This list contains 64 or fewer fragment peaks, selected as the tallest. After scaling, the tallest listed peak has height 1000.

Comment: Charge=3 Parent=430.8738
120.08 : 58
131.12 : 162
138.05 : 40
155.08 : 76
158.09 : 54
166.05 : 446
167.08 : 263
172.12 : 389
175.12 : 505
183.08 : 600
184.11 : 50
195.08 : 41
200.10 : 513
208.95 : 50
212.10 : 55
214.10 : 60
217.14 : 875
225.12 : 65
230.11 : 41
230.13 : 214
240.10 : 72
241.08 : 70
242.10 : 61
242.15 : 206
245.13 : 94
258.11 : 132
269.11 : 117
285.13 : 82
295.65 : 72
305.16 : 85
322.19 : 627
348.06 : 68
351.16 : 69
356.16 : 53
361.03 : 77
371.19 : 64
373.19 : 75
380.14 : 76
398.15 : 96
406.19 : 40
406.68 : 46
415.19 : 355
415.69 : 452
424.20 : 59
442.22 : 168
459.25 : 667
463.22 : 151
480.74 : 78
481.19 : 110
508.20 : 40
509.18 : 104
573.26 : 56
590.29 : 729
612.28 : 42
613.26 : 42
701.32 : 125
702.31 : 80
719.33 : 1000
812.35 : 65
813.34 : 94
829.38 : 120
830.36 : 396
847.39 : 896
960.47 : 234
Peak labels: 175.12 is y(1) +R; 322.19 is y(2) +F; 459.25 is y(3) +H; 230.13 is y(3)²⁺; 590.29 is y(4) +M; 295.65 is y(4)²⁺; 719.33 is y(5) +E; 847.39 is y(6) +Q; 424.20 is y(6)²⁺; 960.47 is y(7) +L; 480.74 is y(7)²⁺; 200.10 is b(2) +AQ; 158.09 is y(1)-NH3; 305.16 is y(2)-NH3; 442.22 is y(3)-NH3; 573.26 is y(4)-NH3; 702.31 is y(5)-NH3; 351.16 is y(5)-H2O²⁺; 829.38 is y(6)-H2O; 830.36 is y(6)-NH3; 415.19 is y(6)-H2O²⁺; 415.69 is y(6)-NH3²⁺; 183.08 is b(2)-NH3; 217.14 is int(ML-CO); 230.11 is int(QE-CO); 240.10 is int(QE-H2O); 242.15 is int(LQ); 245.13 is int(ML); 258.11 is int(QE); 269.11 is int(MH); 285.13 is int(HF); 371.19 is int(LQE); 373.19 is int(QML); 380.14 is int(EMH-H2O); 398.15 is int(EMH); 120.08 is F immonium
Possible identities:
* AQMLQEMHFR | 99%
Chemical formula: C55H87N17O15S2 | Matched intensity: 78% | Backbone bonds with an ion: 8 of 9 | Residues whose order the peaks leave open: A1-Q2

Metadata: Digested with trypsin. The peptides were measured on Orbitrap Fusion.